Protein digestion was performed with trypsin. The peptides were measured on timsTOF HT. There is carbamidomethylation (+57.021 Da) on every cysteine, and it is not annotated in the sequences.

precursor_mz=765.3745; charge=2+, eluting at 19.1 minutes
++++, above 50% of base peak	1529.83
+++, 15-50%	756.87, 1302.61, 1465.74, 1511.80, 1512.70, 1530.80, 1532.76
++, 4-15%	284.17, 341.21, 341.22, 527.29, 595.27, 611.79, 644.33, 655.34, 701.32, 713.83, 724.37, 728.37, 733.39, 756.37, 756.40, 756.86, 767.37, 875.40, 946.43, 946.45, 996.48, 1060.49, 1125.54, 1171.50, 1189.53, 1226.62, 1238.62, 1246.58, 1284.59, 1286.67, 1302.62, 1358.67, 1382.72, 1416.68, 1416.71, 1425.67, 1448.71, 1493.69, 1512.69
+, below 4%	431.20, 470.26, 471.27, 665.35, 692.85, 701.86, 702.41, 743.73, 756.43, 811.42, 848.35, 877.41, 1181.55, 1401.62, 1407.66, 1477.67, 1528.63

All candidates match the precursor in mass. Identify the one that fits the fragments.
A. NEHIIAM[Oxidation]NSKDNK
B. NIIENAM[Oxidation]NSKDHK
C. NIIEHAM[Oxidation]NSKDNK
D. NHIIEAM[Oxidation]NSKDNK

B - NIIENAM[Oxidation]NSKDHK.

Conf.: 0.99
Identified fragments:
m/z 284.17: y2
m/z 341.22: b3
m/z 470.26: b4
m/z 527.29: y4
m/z 595.27: y10 2+
m/z 655.34: b6
m/z 728.37: y6
m/z 756.37: precursor-H2O 2+
m/z 756.86: precursor-NH3 2+
m/z 875.40: y7
m/z 946.45: y8
m/z 996.48: y9-CH4SO
m/z 1060.49: y9
m/z 1125.54: y10-CH4SO
m/z 1171.50: y10-H2O
m/z 1189.53: y10
m/z 1238.62: y11-CH4SO
m/z 1246.58: b11
m/z 1284.59: y11-H2O
m/z 1302.61: y11